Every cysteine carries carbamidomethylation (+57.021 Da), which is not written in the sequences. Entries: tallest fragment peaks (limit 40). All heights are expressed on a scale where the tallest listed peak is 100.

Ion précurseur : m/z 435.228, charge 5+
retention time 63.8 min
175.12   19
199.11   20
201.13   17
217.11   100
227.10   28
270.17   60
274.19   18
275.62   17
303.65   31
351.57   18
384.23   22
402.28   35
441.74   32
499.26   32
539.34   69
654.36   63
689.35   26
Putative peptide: KFLADNPEIFDDIDHKVR [confident]
Modified residues: none
Chemical formula: C98H150N26O30
Backbone bonds with an ion: 9 of 17
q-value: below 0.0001
From protein: Protein RecA (recA, P27624)
Position in protein: 324-341
Organism: Streptococcus mutans
Neutral mass: 2171.104 Da
Annotated peaks:
175.12   19 <y1>
199.11   20 <PE-CO internal>
201.13   17 <?>
217.11   100 <?>
227.10   28 <PE internal>
270.17   60 <y4++>
274.19   18 <y2>
275.62   17 <?>
303.65   31 <?>
351.57   18 <?>
384.23   22 <y6++>
402.28   35 <y3>
441.74   32 <y7++>
499.26   32 <y8++>
539.34   69 <y4>
654.36   63 <y5>
689.35   26 <b6>

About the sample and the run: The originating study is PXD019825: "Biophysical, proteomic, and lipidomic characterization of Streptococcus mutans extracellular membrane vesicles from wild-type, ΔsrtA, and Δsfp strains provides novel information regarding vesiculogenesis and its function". This one is from Streptococcus mutans serotype C. Conditions of this sample: material: cytoplasmic membrane; medium: Terleckyj defined medium; genotype: sfp deletion. Proteins were cut into peptides with trypsin. Data acquired on Q Exactive HF.